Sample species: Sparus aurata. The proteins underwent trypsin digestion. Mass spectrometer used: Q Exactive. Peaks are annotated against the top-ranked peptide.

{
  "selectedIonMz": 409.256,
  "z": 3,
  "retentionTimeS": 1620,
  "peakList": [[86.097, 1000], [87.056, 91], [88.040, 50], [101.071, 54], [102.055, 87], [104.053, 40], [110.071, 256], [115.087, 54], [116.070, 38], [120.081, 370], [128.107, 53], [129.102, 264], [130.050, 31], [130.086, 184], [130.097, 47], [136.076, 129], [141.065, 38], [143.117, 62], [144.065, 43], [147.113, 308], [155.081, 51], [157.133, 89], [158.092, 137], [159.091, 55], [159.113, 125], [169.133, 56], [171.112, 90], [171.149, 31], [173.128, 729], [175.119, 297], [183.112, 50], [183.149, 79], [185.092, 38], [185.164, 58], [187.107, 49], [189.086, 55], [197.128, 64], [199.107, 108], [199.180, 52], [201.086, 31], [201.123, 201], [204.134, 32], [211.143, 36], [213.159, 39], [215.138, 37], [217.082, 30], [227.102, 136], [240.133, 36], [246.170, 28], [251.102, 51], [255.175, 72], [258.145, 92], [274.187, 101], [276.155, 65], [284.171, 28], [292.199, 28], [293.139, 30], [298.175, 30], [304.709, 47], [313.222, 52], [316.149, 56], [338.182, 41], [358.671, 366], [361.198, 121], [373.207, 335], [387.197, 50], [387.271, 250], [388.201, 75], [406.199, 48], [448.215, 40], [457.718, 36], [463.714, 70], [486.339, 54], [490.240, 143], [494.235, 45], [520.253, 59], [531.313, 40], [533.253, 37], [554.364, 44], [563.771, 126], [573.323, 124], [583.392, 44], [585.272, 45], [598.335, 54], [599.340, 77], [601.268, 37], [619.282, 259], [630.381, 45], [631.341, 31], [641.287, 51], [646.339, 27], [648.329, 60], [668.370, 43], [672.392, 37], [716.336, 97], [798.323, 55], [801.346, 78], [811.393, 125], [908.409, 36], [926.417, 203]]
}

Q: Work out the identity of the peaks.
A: 86.097 -> immonium L/I | 102.055 -> immonium E | 129.102 -> b2^2+ | 130.086 -> y1-NH3 | 147.113 -> y1 | 187.107 -> y3^2+ | 258.145 -> y2-H2O | 276.155 -> y2 | 298.175 -> int(PSL) | 373.207 -> y3 | 554.364 -> b5 | 573.323 -> y5 | 672.392 -> y6

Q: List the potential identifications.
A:
1. KKPSLVSLPEK, 99%

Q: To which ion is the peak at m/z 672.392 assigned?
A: m/z 672.392: y6, the last 6 residues (VSLPEK), charge 1+.

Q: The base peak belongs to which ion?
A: The identity of the m/z 86.097 peak is immonium L/I: the immonium ion of leucine or isoleucine.